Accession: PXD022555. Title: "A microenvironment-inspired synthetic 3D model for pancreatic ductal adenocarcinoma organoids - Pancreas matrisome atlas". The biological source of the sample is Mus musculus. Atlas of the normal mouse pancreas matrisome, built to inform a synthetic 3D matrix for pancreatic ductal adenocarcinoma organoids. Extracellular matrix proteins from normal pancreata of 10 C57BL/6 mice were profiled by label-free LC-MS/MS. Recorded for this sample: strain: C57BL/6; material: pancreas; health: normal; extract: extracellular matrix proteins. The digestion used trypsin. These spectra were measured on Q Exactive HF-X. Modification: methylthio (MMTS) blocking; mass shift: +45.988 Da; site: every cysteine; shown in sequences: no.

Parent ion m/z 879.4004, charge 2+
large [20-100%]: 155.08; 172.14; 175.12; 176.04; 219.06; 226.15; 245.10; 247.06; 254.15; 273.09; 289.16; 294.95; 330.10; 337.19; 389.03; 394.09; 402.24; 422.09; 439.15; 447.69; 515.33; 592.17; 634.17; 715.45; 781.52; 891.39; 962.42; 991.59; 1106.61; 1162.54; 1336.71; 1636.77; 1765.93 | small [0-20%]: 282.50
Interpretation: [Formyl]-M[Oxidation]PCTEDYLSLILNR
Confidence: 0.70
Could also be: [Formyl]-MP[Oxidation]CTEDYLSLILNR (0.20)
Protein: Albumin (ALB, P02769); Position in protein: 469-482
Ions assigned (best match): 175.12 y1 | 176.04 b1 | 219.06 internal PC-CO | 245.10 a2 | 247.06 internal PC | 273.09 b2 | 289.16 y2 | 394.09 a3 | 402.24 y3 | 422.09 b3 | 515.33 y4 | 592.17 internal PCTED | 634.17 b5-H2O | 715.45 y6 | 991.59 y8 | 1106.61 y9 | 1336.71 y11